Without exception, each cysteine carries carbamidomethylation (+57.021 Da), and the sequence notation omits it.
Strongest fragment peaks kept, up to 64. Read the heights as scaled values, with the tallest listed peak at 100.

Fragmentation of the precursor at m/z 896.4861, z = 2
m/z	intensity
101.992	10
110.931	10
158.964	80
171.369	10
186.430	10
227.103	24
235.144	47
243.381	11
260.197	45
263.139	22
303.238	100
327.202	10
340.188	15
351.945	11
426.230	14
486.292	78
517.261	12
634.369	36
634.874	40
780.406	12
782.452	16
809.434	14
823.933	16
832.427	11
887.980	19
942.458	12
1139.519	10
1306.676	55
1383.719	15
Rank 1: YVFDVRPEATKPEIK (0.90)
Elemental formula: C83H130N20O24; Theoretical neutral mass: 1790.9567 Da; Error: +0.5 ppm; Matched intensity: 53%; Bond coverage: 5 of 14; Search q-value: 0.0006; From protein: Large ribosomal subunit protein uL23 (rplW, P73318); Position in protein: 32-46; Organism: Synechocystis sp.; Observed mass: 1790.958 Da; Order not fixed by the main ion series: Y1-V2, F3-D4, V5-R6, P7-K11, P12-E13, I14-K15
Explained peaks:
227.103: int PE
235.144: a2
260.197: y2
263.139: b2
327.202: int TKP
340.188: int PEI
486.292: y4
634.369: y11++
634.874: y11++ isotope
780.406: b6
887.980: parent-NH3++
1306.676: b11

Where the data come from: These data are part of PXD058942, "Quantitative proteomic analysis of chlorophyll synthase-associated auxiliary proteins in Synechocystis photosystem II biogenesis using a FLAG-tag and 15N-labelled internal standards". Derived from Synechocystis sp. PCC 6803. Thylakoid membranes solubilized with dodecyl-maltoside and glycol-diosgenin; anti-FLAG immunoaffinity purification of FLAG-ChlG; eluate spiked with 15N-labelled concatenated peptide standard; Lys-C/trypsin digestion; LC-MS/MS on Q Exactive HF. Sample conditions: strain: FLAG-ChlG/ΔchlG/ΔhliC; genotype: FLAG-tagged ChlG, chlG deletion, hliC knockout; material: thylakoid membranes; treatment: high light (300 µmol photons m-2 s-1); time: 2 h high light; medium: BG11; extract: anti-FLAG pulldown of FLAG-ChlG complexes. Enzyme: trypsin. The instrument was Q Exactive HF.